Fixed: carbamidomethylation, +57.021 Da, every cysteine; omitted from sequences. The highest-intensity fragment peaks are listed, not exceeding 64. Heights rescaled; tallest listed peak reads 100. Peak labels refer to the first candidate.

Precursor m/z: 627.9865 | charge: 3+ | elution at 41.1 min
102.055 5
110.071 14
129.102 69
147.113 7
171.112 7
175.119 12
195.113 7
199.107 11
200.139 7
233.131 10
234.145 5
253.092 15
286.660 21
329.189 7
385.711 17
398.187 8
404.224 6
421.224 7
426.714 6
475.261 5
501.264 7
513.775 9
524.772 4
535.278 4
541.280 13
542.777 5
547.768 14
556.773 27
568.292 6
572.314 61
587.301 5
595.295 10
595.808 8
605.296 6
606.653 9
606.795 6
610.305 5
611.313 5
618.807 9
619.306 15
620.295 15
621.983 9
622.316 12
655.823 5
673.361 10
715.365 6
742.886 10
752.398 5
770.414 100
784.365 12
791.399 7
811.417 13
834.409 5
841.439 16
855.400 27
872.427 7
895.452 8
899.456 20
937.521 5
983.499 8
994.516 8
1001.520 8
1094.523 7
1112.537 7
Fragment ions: [(175.12, "y1 +R"), (404.22, "y4 +SAA"), (475.26, "y5 +A"), (572.31, "y6 +P"), (286.66, "y6^2+"), (673.36, "y7 +T"), (770.41, "y8 +P"), (385.71, "y8^2+"), (899.46, "y9 +E"), (742.89, "y15^2+"), (811.42, "y16^2+ +H"), (398.19, "b3 +M[Oxidation]LH"), (568.29, "b5 +GL"), (784.37, "b7 +SE"), (855.40, "b8 +A"), (983.50, "b9 +K"), (1112.54, "b10 +E"), (556.77, "b10^2+"), (605.30, "b11^2+ +P"), (655.82, "b12^2+ +T"), (752.40, "y8-H2O"), (541.28, "y11-NH3^2+"), (791.40, "b8-CH4SO"), (1094.52, "b10-H2O"), (547.77, "b10-H2O^2+"), (233.13, "a2"), (606.65, "precursor-CH4SO^3+"), (621.98, "precursor-H2O^3+"), (622.32, "precursor-NH3^3+"), (171.11, "int(GL)"), (199.11, "int(PT)"), (200.14, "int(AK)"), (102.06, "Imm-E"), (110.07, "Imm-H")]
Rank 1: M[Oxidation]LHGLSEAKEPTPASAAR
Probability: 0.99
Elemental formula: C79H132N24O27S | Calculated mass: 1880.9414 Da | Error: -2.0 ppm | Explained intensity: 63% | Cleavages seen: 12 of 17 | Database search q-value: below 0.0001 | Residues the ladder does not order: M1-L2, G4-L5, S6-E7, S15-A17

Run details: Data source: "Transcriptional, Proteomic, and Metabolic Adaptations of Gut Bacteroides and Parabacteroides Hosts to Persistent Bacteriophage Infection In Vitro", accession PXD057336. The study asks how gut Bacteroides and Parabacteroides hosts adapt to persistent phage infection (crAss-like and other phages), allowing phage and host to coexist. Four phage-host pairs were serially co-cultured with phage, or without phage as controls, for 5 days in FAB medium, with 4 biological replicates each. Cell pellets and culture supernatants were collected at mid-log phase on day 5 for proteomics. Enzymatic digestion was performed using trypsin. The peptide ions were fragmented by HCD; the mass spectrometer was Orbitrap Exploris 480.